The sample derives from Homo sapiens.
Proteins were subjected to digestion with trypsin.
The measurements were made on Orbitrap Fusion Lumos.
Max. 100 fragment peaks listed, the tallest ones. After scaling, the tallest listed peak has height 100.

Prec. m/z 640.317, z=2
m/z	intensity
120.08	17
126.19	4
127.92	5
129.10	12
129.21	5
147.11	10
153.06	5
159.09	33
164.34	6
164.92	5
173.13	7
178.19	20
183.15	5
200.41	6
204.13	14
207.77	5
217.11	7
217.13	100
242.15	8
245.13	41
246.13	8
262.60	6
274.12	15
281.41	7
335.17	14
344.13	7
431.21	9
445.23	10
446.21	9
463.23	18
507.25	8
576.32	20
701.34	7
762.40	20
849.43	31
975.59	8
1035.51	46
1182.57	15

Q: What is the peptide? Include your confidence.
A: PFWSWLQMGK - very high

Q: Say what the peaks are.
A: imm. F at 120.08, y(1)-H2O+ at 129.10, y(1)+ at 147.11, imm. W at 159.09, y(2)+ at 204.13, a(2)+ at 217.13, internal LQ at 242.15, b(2)+ at 245.13, internal WS at 274.12, y(3)+ at 335.17, b(3)+ at 431.21, y(4)-NH3+ at 446.21, y(4)+ at 463.23, y(5)+ at 576.32, y(6)+ at 762.40, y(7)+ at 849.43, y(8)+ at 1035.51, y(9)+ at 1182.57

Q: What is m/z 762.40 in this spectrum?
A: At m/z 762.40 the ion is y(6)+, which denotes the last 6 residues (WLQMGK), charge 1+.

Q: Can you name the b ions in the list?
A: b2 and b3.

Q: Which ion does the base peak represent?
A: The ion a(2)+ gives the peak at m/z 217.13; it corresponds to the first 2 residues (PF), charge 1+, minus CO.

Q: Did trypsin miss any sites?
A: No missed sites.